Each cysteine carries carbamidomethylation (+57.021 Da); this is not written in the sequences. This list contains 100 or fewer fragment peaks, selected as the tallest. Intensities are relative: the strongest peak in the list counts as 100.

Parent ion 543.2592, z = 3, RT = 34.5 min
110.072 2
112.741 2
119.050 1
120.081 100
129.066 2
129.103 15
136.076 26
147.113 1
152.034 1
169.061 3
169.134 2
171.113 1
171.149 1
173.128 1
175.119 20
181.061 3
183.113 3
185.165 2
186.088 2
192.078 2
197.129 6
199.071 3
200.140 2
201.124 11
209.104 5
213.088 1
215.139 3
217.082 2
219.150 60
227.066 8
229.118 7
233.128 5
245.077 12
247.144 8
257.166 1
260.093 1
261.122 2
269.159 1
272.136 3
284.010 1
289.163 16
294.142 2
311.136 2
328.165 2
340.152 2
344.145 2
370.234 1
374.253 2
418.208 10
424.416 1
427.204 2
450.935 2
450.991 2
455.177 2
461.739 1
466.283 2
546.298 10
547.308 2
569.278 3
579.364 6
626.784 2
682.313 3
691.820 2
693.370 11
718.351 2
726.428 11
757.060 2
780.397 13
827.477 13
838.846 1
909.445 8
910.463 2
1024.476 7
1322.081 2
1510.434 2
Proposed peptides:
- FVEDLDESFKENR | 99%
Mods: none
Monoisotopic mass: 1626.7526 Da
Error: +2.0 ppm
Matched intensity: 66%
Organism: Homo sapiens
Precursor neutral mass: 1626.756 Da
Fragment matches: 120.08 = Imm-F, 175.12 = y1, 199.07 = internal ES-H2O, 201.12 = internal VE-CO, 217.08 = internal ES, 219.15 = a2, 227.07 = internal ED-H2O, 229.12 = internal VE, 245.08 = internal ED, 247.14 = b2, 272.14 = y2-NH3, 289.16 = y2, 344.15 = internal VED, 418.21 = y3, 546.30 = y4, 569.28 = y9 2+, 626.78 = y10 2+, 682.31 = y11-H2O 2+, 693.37 = y5, 780.40 = y6, 909.45 = y7, 1024.48 = y8

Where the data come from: Origin (species): Homo sapiens. Ion dissociation was performed by HCD.